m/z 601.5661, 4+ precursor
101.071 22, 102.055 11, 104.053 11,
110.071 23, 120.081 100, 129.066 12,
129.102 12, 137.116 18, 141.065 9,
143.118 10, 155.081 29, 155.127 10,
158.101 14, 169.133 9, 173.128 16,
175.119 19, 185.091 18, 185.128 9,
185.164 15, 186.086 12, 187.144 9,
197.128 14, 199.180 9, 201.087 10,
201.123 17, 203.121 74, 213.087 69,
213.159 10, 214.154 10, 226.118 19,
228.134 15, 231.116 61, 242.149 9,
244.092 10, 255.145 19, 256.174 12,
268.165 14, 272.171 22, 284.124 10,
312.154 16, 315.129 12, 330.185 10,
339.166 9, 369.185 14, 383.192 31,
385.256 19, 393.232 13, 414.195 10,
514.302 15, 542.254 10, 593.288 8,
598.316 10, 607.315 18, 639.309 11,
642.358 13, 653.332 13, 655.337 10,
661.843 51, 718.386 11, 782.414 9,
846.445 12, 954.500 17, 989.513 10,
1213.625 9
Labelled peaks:
* 175.119 = y(1) +R
* 272.171 = y(2) +P
* 385.256 = y(3) +L
* 514.302 = y(4) +E
* 642.358 = y(5) +Q
* 954.500 = y(8) +PSQ
* 661.843 = y(11) 2+ +PRD
* 718.386 = y(12) 2+ +I
* 782.414 = y(13) 2+ +Q
* 846.445 = y(15) 2+ +GA
* 231.116 = b(2) +MV
* 330.185 = b(3) +V
* 255.145 = y(2)-NH3
* 653.332 = y(11)-NH3 2+
* 203.121 = a(2)
* 244.092 = internal DGA
* 268.165 = internal PGL
* 369.185 = internal PRD
* 383.192 = internal PGLD
* 101.071 = Imm-Q
* 102.055 = Imm-E
* 104.053 = Imm-M
Potential peptides:
* MVVPGLDGAQIPRDPSQQELPR (firm)
PTMs: none
Monoisotopic mass: 2402.2376 Da
Intensity explained: 41%
Organism: Homo sapiens
Order not shown by the fragments: M1-V2, P4-D7, G8-A9, P12-D14, P15-Q17

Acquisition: Organism(s): Homo sapiens. Sample details: material: breast tumour tissue (FFPE) spiked with super-SILAC mix. Proteins were subjected to digestion with trypsin. The experiment used HCD for fragmentation.